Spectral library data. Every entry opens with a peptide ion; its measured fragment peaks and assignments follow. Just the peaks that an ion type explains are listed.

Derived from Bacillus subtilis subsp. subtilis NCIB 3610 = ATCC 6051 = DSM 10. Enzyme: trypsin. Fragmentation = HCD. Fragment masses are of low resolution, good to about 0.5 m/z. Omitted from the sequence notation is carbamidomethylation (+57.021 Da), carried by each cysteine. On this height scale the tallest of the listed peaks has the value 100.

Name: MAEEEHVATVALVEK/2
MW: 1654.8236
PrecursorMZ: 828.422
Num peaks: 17
203.13 51 b2
276.12 89 y2
332.12 26 b3
375.26 55 y3
488.32 55 y4
533.88 29 y10 2+
589.37 27 y11-H2O 2+
727.21 100 b6
759.47 23 y7
819.58 23 precursor-H2O 2+
826.33 96 b7
929.63 61 y9
998.34 32 b9
1066.75 52 y10
1097.59 22 b10
1168.48 78 b11
1177.65 24 y11-H2O
Confidence: firm, 99%

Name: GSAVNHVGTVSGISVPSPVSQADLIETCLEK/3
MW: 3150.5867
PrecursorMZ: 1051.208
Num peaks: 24
258.04 87 y2-H2O
276.15 38 y2
284.04 84 b6 2+
533.92 35 b12 2+
549.17 51 y4
566.14 73 b6
650.20 89 y5
651.06 33 y5 13C
665.21 100 b7
722.21 33 b8
779.27 87 y6
805.28 35 b9-H2O
892.36 95 y7
893.48 41 y7 13C
894.20 81 y16 2+
922.33 76 b10
991.42 40 b11-H2O
1009.36 44 b11
1048.47 33 b12-H2O
1066.37 73 b12
1120.53 62 y9
1121.49 67 b24-H2O 2+
1179.55 55 b13
1191.47 55 y10
Confidence: firm, 99%